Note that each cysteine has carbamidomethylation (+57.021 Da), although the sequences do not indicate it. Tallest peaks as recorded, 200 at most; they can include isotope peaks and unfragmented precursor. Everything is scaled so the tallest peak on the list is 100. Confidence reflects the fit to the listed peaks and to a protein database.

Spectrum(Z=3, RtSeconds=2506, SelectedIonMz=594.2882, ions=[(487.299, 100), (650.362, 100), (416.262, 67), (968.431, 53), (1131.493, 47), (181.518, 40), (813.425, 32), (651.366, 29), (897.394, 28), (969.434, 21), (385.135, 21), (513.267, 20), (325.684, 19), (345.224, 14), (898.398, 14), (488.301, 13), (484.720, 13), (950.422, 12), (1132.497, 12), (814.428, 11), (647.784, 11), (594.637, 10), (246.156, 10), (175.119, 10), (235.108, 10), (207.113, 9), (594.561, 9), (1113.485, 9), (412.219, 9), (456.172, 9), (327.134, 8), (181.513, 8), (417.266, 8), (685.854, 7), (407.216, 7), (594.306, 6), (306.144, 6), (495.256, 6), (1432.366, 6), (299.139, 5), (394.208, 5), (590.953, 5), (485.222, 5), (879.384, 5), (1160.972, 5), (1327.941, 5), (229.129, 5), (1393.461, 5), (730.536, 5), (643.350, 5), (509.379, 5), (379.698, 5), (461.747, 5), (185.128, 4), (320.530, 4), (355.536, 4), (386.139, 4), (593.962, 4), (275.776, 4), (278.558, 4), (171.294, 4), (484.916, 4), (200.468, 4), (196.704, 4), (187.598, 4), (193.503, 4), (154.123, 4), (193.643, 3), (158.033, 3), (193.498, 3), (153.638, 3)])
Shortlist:
* TPGGVTPGDDAYYAAVAR, confident
Modified residues: none; Theoretical neutral mass: 1779.8428 Da; Bonds covered: 10 of 17; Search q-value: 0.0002; Organism: Chlamydomonas reinhardtii; Neutral mass: 1779.843 Da; Residues the ladder does not order: T1-V5, P7-D10
Fragment annotation: y1 (175.119); y2 (246.156); y3 (345.224); y4 (416.262); y5 (487.299); y6 (650.362); y6^2+ (325.684); y7 (813.425); y7^2+ (407.216); b5 (412.219); b6 (513.267); b10 (897.394); b11 (968.431); b12 (1131.493); y2-NH3 (229.129); b5-H2O (394.208); b6-H2O (495.256); b10-H2O (879.384); b11-H2O (950.422); b12-H2O (1113.485); internal AY-CO (207.113); internal AY (235.108); internal YY-CO (299.139); internal YAA (306.144); internal YY (327.134); internal PGDD (385.135); internal PGDDA (456.172); internal PGDD 13C (386.139); y4 13C (417.266); y5 13C (488.301); y6 13C (651.366); y7 13C (814.428); b10 13C (898.398); b11 13C (969.434); b12 13C (1132.497)

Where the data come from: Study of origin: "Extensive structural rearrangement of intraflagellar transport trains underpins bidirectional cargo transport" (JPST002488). The analysed material came from Chlamydomonas reinhardtii. Experimental condition: strain: CC-4422 (dhc1b-3, mt+); genotype: dhc1b-3 temperature-sensitive dynein-2 heavy chain mutant; material: cilia; treatment: 34 °C for 10 hours, in situ DSSO cross-linking; medium: Tris-acetate-phosphate (TAP); extract: DSSO cross-linked peptides, size exclusion chromatography fraction; fraction: SEC C4. The protease used was trypsin. Run on Orbitrap Eclipse.